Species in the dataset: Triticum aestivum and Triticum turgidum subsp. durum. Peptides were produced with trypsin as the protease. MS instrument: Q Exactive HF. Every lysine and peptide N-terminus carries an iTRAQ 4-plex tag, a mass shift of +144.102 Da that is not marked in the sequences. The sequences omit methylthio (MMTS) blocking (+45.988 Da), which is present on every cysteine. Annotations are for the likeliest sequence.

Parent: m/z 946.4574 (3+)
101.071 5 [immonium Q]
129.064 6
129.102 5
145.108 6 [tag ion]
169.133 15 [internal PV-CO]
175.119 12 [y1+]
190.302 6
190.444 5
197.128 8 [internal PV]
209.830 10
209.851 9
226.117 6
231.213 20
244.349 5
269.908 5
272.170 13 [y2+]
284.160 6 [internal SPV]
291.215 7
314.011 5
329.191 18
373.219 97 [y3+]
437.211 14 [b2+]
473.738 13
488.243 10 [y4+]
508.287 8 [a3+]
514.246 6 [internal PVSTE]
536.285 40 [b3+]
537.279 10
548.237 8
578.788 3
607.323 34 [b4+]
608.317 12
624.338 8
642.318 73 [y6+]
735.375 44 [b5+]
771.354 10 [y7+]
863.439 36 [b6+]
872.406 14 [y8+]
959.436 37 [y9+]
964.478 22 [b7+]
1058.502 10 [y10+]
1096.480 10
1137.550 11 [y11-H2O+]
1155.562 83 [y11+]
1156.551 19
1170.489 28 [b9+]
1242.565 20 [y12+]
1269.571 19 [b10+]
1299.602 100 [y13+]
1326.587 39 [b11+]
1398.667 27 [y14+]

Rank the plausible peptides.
{"EYVAQQTCGVGIVGSPVSTEPGN(deam)TPR": "99%"}

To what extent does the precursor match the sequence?
theoretical_mz=946.4571; error=+0.4 ppm.

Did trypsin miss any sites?
It has none.